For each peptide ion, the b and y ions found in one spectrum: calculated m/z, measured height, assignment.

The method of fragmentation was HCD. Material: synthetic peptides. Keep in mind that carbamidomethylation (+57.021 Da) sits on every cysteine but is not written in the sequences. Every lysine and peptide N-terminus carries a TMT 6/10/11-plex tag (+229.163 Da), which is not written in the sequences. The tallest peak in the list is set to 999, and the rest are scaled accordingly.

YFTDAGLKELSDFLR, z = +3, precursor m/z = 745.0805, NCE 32
[
739.432; I=999 [y11 2+]
899.985; I=819 [b12 2+]
435.271; I=509 [y3]
756.377; I=440 [b4]
175.119; I=220 [y1]
921.004; I=190 [y14 2+]
1030.061; I=190 [b14 2+]
742.414; I=180 [b9 2+]
973.519; I=170 [b13 2+]
393.234; I=120 [b1]
677.892; I=110 [b8 2+]
798.956; I=90 [b10 2+]
750.414; I=70 [y6]
847.470; I=70 [y13 2+]
796.946; I=50 [y12 2+]
842.472; I=50 [b11 2+]
884.435; I=50 [b6]
540.302; I=40 [b2]
618.861; I=40 [y8 2+]
703.914; I=40 [y10 2+]
879.457; I=40 [y7]
637.330; I=30 [y5]
675.403; I=30 [y9 2+]
288.203; I=20 [y2]
550.298; I=20 [y4]
641.350; I=20 [b3]
827.414; I=20 [b5]
997.519; I=20 [b7]
1236.715; I=10 [y8]
]

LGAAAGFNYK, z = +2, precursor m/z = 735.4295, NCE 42
[
471.313; I=999 [b3]
542.350; I=799 [b4]
400.276; I=759 [b2]
376.276; I=669 [y1]
343.254; I=599 [b1]
670.409; I=470 [b6]
613.387; I=420 [b5]
539.339; I=410 [y2]
653.382; I=320 [y3]
857.472; I=240 [y5]
931.520; I=230 [b8]
817.477; I=160 [b7]
928.509; I=160 [y6]
800.450; I=110 [y4]
1127.605; I=110 [y9]
999.546; I=100 [y7]
1094.583; I=40 [b9]
1070.583; I=30 [y8]
]

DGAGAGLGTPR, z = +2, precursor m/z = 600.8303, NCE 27
[
600.346; I=999 [y6]
345.197; I=280 [b1]
856.464; I=120 [y10]
929.489; I=90 [b9]
272.172; I=60 [y2]
175.119; I=50 [y1]
658.336; I=30 [b6]
771.420; I=30 [b7]
402.219; I=20 [b2]
530.277; I=20 [b4]
728.405; I=20 [y8]
828.441; I=20 [b8]
430.241; I=10 [y4]
]

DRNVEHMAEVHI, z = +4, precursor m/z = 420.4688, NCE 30
[
490.759; I=999 [b6 2+]
422.230; I=569 [b5 2+]
656.319; I=519 [b9 2+]
705.854; I=190 [b10 2+]
568.309; I=180 [y5]
269.161; I=170 [y2]
437.882; I=170 [b9 3+]
327.509; I=120 [b6 3+]
591.798; I=100 [b8 2+]
132.102; I=90 [y1]
556.279; I=80 [b7 2+]
345.197; I=70 [b1]
368.229; I=70 [y3]
394.868; I=70 [b8 3+]
497.272; I=60 [y4]
843.452; I=50 [b5]
516.591; I=40 [b11 3+]
699.349; I=40 [y6]
308.174; I=30 [b3 2+]
350.178; I=30 [y6 2+]
357.708; I=30 [b4 2+]
251.153; I=20 [b2 2+]
470.905; I=20 [b10 3+]
]

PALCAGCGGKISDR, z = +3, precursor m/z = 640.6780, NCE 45
[
175.119; I=999 [y1]
398.260; I=500 [b2]
511.344; I=350 [b3]
671.375; I=230 [b4]
1178.615; I=120 [y9]
1249.652; I=110 [y10]
1409.683; I=100 [y11]
742.412; I=90 [b5]
799.433; I=90 [b6]
377.178; I=80 [y3]
327.223; I=60 [b1]
490.262; I=60 [y4]
705.345; I=60 [y11 2+]
761.887; I=60 [y12 2+]
873.458; I=60 [b13 2+]
1121.594; I=60 [y8]
1593.804; I=50 [y13]
290.146; I=40 [y2]
481.285; I=40 [y7 2+]
625.330; I=40 [y10 2+]
959.464; I=40 [b7]
961.563; I=40 [y7]
1073.507; I=40 [b9]
797.406; I=20 [y13 2+]
]

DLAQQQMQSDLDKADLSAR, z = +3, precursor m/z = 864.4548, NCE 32
[
446.272; I=999 [y4]
345.197; I=759 [b1]
529.318; I=719 [b3]
657.377; I=559 [b4]
495.301; I=529 [y7 2+]
458.281; I=490 [b2]
175.119; I=400 [y1]
785.435; I=370 [b5]
609.356; I=310 [y9 2+]
913.494; I=300 [b6]
989.594; I=200 [y7]
1073.546; I=160 [b15 2+]
1044.535; I=130 [b7]
632.336; I=120 [y6]
1419.764; I=120 [y11]
1374.652; I=110 [b10]
333.188; I=100 [y3]
561.299; I=100 [y5]
1209.123; I=90 [b18 2+]
1104.621; I=70 [y8]
1172.593; I=70 [b8]
1602.763; I=70 [b12]
246.156; I=60 [y2]
774.415; I=60 [y12 2+]
1173.604; I=60 [b17 2+]
1678.863; I=60 [y13]
710.386; I=50 [y11 2+]
839.935; I=50 [y13 2+]
1067.542; I=50 [y17 2+]
1332.732; I=50 [y10]
1547.823; I=40 [y12]
552.814; I=30 [y8 2+]
666.870; I=30 [y10 2+]
903.964; I=30 [y14 2+]
967.994; I=30 [y15 2+]
1032.023; I=30 [y16 2+]
1124.084; I=30 [y18 2+]
1259.625; I=30 [b9]
1487.736; I=30 [b11]
1016.033; I=20 [b14 2+]
1806.922; I=20 [y14]
980.514; I=10 [b13 2+]
]

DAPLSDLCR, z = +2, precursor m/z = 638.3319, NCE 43
[
448.234; I=999 [y3]
345.197; I=959 [b1]
416.234; I=669 [b2]
175.119; I=589 [y1]
828.430; I=559 [b6]
931.467; I=400 [y8]
626.371; I=180 [b4]
860.429; I=160 [y7]
513.287; I=140 [b3]
335.150; I=110 [y2]
713.403; I=70 [b5]
650.293; I=60 [y5]
563.261; I=50 [y4]
763.377; I=40 [y6]
941.514; I=40 [b7]
1101.545; I=30 [b8]
466.237; I=20 [y8 2+]
]

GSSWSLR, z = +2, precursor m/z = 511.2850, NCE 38
[
175.119; I=999 [y1]
734.367; I=599 [b5]
647.335; I=290 [b4]
461.256; I=260 [b3]
735.378; I=230 [y6]
847.451; I=170 [b6]
648.346; I=130 [y5]
374.224; I=70 [b2]
287.192; I=60 [b1]
288.203; I=50 [y2]
375.235; I=50 [y3]
561.314; I=50 [y4]
]

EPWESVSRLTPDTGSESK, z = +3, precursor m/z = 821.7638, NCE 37
[
359.213; I=999 [b1]
1053.039; I=749 [y17 2+]
837.452; I=583 [y6]
813.920; I=444 [b12 2+]
1049.531; I=361 [y8]
376.276; I=305 [y1]
463.308; I=222 [y2]
771.387; I=166 [b4]
846.952; I=166 [y14 2+]
600.814; I=139 [b8 2+]
736.404; I=139 [y5]
1044.520; I=139 [b7]
858.419; I=111 [b5]
642.345; I=83 [b3]
679.382; I=83 [y4]
911.473; I=83 [y15 2+]
952.478; I=83 [y7]
957.488; I=83 [b6]
1004.513; I=83 [y16 2+]
1150.579; I=83 [y9]
1263.663; I=83 [y10]
456.266; I=55 [b2]
525.269; I=55 [y8 2+]
592.350; I=55 [y3]
707.880; I=55 [b10 2+]
803.436; I=55 [y13 2+]
710.386; I=28 [y11 2+]
936.470; I=28 [b15 2+]
1000.992; I=28 [b16 2+]
1414.753; I=28 [b10]
]

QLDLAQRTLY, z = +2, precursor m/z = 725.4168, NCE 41
[
586.340; I=999 [b3]
864.494; I=669 [y7]
699.424; I=589 [b4]
770.461; I=440 [b5]
358.229; I=380 [b1]
898.520; I=190 [b6]
1092.605; I=150 [y9]
471.313; I=140 [b2]
527.814; I=110 [b7 2+]
751.410; I=110 [y6]
979.521; I=110 [y8]
182.081; I=80 [y1]
680.373; I=70 [y5]
552.314; I=60 [y4]
295.165; I=40 [y2]
578.338; I=20 [b8 2+]
]

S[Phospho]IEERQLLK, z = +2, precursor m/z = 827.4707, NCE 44
[
376.276; I=999 [y1]
489.360; I=490 [y2]
602.444; I=280 [y3]
730.502; I=180 [y4]
508.327; I=140 [y6 2+]
443.805; I=100 [y5 2+]
1015.646; I=80 [y6]
886.604; I=60 [y5]
]

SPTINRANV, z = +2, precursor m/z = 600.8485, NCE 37
[
317.202; I=999 [b1]
884.495; I=899 [y8]
628.387; I=470 [b4]
449.769; I=410 [b6 2+]
515.303; I=380 [b3]
542.309; I=220 [b8 2+]
742.430; I=180 [b5]
232.129; I=120 [y2]
485.288; I=100 [b7 2+]
787.442; I=90 [y7]
686.394; I=80 [y6]
459.267; I=70 [y4]
573.310; I=70 [y5]
442.751; I=40 [y8 2+]
118.086; I=20 [y1]
414.255; I=20 [b2]
]

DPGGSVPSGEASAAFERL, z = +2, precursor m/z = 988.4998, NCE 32
[
345.197; I=999 [b1]
1234.606; I=290 [y12]
1631.802; I=270 [y17]
742.393; I=260 [b6]
643.325; I=160 [b5]
864.457; I=90 [y8]
288.203; I=80 [y2]
816.405; I=60 [y17 2+]
922.952; I=50 [b17 2+]
556.293; I=40 [b4]
1112.542; I=40 [b10]
499.271; I=30 [b3]
442.250; I=20 [b2]
564.314; I=20 [y4]
635.351; I=20 [y5]
706.388; I=20 [y6]
793.420; I=20 [y7]
1050.521; I=20 [y10]
1183.579; I=20 [b11]
1333.675; I=20 [y13]
417.246; I=10 [y3]
617.807; I=10 [y12 2+]
926.478; I=10 [b8]
983.500; I=10 [b9]
993.500; I=10 [y9]
1137.553; I=10 [y11]
1270.611; I=10 [b12]
1341.648; I=10 [b13]
1412.686; I=10 [b14]
1420.707; I=10 [y14]
1477.728; I=10 [y15]
1534.750; I=10 [y16]
]